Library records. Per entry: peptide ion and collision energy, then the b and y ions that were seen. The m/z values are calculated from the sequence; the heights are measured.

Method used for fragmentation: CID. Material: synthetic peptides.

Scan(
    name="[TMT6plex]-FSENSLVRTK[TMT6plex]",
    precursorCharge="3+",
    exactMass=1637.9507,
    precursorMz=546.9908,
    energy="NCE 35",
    peak_list=[(188.6415,2,"y1++"),(239.1653,1,"y2++"),(317.2159,2,"y3++"),(366.7501,4,"y4++"),(376.2757,23,"y1"),(377.2386,12,"b1"),(423.2921,4,"y5++"),(464.2707,11,"b2"),(466.8082,6,"y6++"),(477.3234,33,"y2"),(523.8296,100,"y7++"),(581.8245,19,"b8++"),(588.3509,7,"y8++"),(593.3132,39,"b3"),(631.8669,44,"y9++"),(633.4245,10,"y3"),(707.3562,13,"b4"),(732.4929,37,"y4"),(794.3882,21,"b5"),(845.5770,1,"y5"),(907.4723,15,"b6"),(1006.5406,4,"b7")]
)

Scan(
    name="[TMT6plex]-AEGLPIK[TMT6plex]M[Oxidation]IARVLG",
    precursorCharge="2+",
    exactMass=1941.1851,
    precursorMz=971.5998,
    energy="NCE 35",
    peak_list=[(301.2073,5,"b1"),(430.2499,29,"b2"),(444.2929,14,"y4"),(487.2714,21,"b3"),(515.3300,6,"y5"),(566.8573,3,"y8++"),(584.3787,6,"b7++"),(600.3555,41,"b4"),(628.4141,10,"y6"),(657.8964,3,"b8++"),(671.9257,27,"y10++"),(697.4082,6,"b5"),(714.4385,11,"b9++"),(728.4678,8,"y11++"),(749.9570,5,"b10++"),(756.9785,24,"y12++"),(775.4495,16,"y7"),(810.4922,10,"b6"),(821.4998,10,"y13++"),(828.0076,30,"b11++"),(877.5417,30,"b12++"),(934.0838,100,"b13++"),(1132.7074,5,"y8"),(1167.7501,8,"b7"),(1342.8442,32,"y10"),(1427.8696,2,"b9"),(1455.9282,3,"y11"),(1498.9067,5,"b10"),(1512.9497,11,"y12"),(1641.9923,5,"y13")]
)

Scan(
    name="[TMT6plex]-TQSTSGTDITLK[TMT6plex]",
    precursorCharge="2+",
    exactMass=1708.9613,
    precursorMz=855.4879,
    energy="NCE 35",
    peak_list=[(331.2179,9,"b1"),(376.2757,38,"y1"),(459.2765,14,"b2"),(460.2867,2,"y6++"),(489.3598,20,"y2"),(546.3085,15,"b3"),(590.4075,33,"y3"),(647.3562,16,"b4"),(690.3826,1,"y11++"),(703.4915,94,"y4"),(734.3882,13,"b5"),(791.4097,9,"b6"),(818.5185,11,"y5"),(892.4573,9,"b7"),(919.5662,7,"y6"),(976.5876,22,"y7"),(1007.4843,100,"b8"),(1063.6196,21,"y8"),(1120.5684,20,"b9"),(1164.6674,14,"y9"),(1221.6160,15,"b10"),(1251.6993,20,"y10"),(1334.7001,19,"b11"),(1379.7579,9,"y11")]
)